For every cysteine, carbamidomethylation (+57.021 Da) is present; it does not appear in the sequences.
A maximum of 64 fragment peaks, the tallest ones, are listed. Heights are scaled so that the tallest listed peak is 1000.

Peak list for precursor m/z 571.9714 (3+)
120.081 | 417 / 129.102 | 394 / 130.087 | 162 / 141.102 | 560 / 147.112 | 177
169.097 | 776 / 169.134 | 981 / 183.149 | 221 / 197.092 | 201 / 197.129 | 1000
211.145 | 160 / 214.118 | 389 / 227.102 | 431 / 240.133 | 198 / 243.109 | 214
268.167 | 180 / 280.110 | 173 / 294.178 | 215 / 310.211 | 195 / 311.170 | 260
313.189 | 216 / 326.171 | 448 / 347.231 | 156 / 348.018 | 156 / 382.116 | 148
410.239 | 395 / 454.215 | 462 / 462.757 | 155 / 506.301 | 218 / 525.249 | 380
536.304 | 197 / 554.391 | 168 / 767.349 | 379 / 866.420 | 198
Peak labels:
mz,ion
147.112,y(1) +K
294.178,y(2) +F
454.215,y(3) +C
525.249,y(4) +A
767.349,y(6) +NQ
866.420,y(7) +V
214.118,b(2) +VN
311.170,b(3) +P
410.239,b(4) +V
129.102,y(1)-H2O
130.087,y(1)-NH3
197.092,b(2)-NH3
506.301,b(5)-NH3
310.211,internal PVI
326.171,internal PEV
536.304,internal PVIPE
120.081,immonium F
Candidate peptides:
- VNPVIPEVVNQACFK	near certain
Mods: only the fixed ones
Chemical formula: C77H124N20O22S
Calculated mass: 1712.8920 Da
Intensity explained: 46%
Backbone bonds with an ion: 9 of 14
From protein: Aspartate ammonia-lyase (aspA, B4EXE5)
Protein positions: 328-342
Taxon: Proteus mirabilis
Neutral mass: 1712.892 Da
Residues whose order the peaks leave open: V1-N2, I5-V8, N10-Q11

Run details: Species in the dataset: Candida albicans and Proteus mirabilis HI4320. Peptides were produced with trypsin as the protease. These spectra were measured on Q Exactive HF.